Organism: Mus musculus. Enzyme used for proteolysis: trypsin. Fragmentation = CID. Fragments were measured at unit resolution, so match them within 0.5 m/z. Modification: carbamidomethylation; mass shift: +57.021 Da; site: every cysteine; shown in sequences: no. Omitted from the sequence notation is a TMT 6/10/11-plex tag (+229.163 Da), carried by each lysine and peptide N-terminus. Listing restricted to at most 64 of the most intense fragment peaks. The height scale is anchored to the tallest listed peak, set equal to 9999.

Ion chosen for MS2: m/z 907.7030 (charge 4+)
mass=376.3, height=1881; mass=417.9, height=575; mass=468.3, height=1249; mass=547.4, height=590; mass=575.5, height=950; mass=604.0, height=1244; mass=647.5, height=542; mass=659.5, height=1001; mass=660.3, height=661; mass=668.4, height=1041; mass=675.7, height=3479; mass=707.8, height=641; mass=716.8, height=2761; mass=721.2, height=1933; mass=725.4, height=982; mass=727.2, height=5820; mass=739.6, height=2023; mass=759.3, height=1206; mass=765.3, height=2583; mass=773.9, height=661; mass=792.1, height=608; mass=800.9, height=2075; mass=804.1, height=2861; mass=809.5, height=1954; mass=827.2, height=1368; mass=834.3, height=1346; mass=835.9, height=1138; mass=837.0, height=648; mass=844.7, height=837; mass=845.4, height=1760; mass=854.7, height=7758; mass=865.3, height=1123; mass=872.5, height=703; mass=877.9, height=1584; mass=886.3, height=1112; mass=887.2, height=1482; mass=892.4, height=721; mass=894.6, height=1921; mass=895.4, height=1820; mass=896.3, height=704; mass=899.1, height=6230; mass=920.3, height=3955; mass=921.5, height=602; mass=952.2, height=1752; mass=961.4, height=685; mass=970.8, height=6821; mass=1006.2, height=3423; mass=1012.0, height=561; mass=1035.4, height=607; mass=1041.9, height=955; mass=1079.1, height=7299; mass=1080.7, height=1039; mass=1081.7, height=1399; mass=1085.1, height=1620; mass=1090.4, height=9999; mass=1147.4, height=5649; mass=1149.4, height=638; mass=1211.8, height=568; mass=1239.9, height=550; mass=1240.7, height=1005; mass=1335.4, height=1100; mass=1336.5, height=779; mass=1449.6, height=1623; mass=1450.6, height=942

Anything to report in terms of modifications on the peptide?
No, there is none to report.

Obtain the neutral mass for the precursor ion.
First m/z − 1.00728, then × 4: 3626.783 Da.

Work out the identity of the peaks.
376.3 -> y1+ +K, 468.3 -> y4++ +TTK, 675.7 -> y8++, 739.6 -> y9++ +Q, 804.1 -> y10++ +E, 854.7 -> y11++ +T, 920.3 -> y12++ +M, 970.8 -> y13++ +T, 1006.2 -> y14++ +A, 1041.9 -> y15++ +A, 1090.4 -> y16++ +P, 727.2 -> y16+++, 1147.4 -> y17++ +N, 765.3 -> y17+++, 1211.8 -> y18++ +E, 827.2 -> y19+++ +G, 865.3 -> y20+++ +N, 547.4 -> b3+ +TTD, 834.3 -> b6+ +EGT, 1035.4 -> b8+ +SN, 1149.4 -> b9+ +N, 575.5 -> b9++, 604.0 -> b10++ +G, 1335.4 -> b11+ +E, 668.4 -> b11++, 1449.6 -> b12+ +N, 773.9 -> b13++ +P, 809.5 -> b14++ +A, 844.7 -> b15++ +A, 835.9 -> b15-H2O++, 886.3 -> b16-H2O++, 952.2 -> b17-H2O++, 1336.5 -> b11+ iso1, 1450.6 -> b12+ iso1

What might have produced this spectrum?
TTDEGTSNNGENPAATMTEQGEDITTKK
Posterior probability: 0.99
Alternative assignments: none found

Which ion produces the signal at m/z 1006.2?
m/z 1006.2 is assigned as y14++, that is, the last 14 residues (ATMTEQGEDITTKK), charge 2+.

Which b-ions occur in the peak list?
b3, b6, b8, b9, b10, b11, b12, b13, b14 and b15.